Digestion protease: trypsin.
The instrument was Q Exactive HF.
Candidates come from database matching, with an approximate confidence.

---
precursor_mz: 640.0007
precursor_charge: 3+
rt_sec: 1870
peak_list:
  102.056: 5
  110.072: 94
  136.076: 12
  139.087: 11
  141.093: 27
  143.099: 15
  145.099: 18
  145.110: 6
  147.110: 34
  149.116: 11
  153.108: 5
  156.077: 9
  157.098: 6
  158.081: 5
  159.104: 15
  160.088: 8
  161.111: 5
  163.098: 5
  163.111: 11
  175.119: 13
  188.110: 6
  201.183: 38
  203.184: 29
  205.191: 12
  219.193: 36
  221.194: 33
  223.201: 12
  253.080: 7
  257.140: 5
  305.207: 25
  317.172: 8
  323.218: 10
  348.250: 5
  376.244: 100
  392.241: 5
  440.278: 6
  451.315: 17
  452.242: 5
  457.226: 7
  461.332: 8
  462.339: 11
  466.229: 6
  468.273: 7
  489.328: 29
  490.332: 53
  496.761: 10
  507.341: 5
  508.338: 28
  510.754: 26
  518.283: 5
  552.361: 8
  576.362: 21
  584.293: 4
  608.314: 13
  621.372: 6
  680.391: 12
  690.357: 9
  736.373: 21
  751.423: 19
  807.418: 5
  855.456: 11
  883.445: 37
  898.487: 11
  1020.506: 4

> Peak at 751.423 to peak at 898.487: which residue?
The gap comes to 147.064. The residue that fits is phenylalanine (F), residue mass 147.068.

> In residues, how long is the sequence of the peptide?
Residues: 13.

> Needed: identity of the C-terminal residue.
It is lysine (K).

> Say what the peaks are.
y1 +K[+304.2054] = 451.315, y2 +G = 508.338, y4 +GD = 680.391, y5 +A = 751.423, y6 +F = 898.487, y7²⁺ +H = 518.283, b1 +[+304.2054]-S = 392.241, b3 +TD = 608.314, b5 +AG = 736.373, b6 +F = 883.445, b7 +H = 1020.506, b7²⁺ = 510.754, b8²⁺ +F = 584.293, immonium H = 110.072

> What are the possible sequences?
[+304.2054]-STDAGFHFAGDGK[+304.2054] (confident, 99%)

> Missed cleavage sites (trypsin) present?
Count: 0.

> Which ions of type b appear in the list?
b1, b3, b5, b6, b7 and b8.

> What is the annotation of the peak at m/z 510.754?
mz=510.754; ion=b7²⁺; description=the first 7 residues (STDAGFH), charge 2+